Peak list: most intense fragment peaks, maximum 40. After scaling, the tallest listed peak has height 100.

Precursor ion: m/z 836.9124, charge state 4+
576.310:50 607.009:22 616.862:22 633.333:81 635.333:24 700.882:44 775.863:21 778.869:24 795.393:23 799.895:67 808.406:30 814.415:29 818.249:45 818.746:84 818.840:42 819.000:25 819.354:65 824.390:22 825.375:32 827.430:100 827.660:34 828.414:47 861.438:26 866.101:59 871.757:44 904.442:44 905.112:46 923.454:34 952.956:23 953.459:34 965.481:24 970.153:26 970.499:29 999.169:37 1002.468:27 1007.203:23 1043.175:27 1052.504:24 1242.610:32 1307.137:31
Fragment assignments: nothing assigned
First choice: no confident match
Neutral mass: 3343.620 Da

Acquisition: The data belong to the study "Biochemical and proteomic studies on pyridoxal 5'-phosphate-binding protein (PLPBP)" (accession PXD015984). The sample comes from Homo sapiens. The sample: treatment: DSSO cross-linking. For digestion, trypsin was used. Tandem mass spectra were obtained on Orbitrap Fusion ETD by means of CID fragmentation.